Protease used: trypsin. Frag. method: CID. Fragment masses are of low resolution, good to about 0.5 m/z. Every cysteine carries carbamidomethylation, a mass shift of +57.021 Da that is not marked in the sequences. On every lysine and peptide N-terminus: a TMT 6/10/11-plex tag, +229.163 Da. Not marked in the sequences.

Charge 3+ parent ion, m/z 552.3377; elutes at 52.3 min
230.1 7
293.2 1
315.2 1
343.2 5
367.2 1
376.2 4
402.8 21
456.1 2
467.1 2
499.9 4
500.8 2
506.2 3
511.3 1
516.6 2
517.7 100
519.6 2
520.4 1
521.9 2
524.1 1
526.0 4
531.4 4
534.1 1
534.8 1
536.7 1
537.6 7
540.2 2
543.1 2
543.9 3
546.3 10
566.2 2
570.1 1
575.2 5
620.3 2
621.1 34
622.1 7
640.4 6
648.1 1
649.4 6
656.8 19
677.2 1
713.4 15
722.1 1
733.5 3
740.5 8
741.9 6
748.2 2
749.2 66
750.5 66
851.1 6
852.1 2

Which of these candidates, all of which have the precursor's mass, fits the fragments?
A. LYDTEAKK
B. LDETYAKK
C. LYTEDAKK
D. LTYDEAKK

Option A: LYDTEAKK.

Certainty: 99%
Matched peaks:
| m/z | ion |
|---|---|
| 376.2 | y1 |
| 733.5 | y2 |
| 402.8 | y3²⁺ |
| 517.7 | y5²⁺ |
| 575.2 | y6²⁺ |
| 656.8 | y7²⁺ |
| 343.2 | b1 |
| 506.2 | b2 |
| 621.1 | b3 |
| 640.4 | b7²⁺ |
| 546.3 | p-H2O³⁺ |
| 622.1 | b3 13C |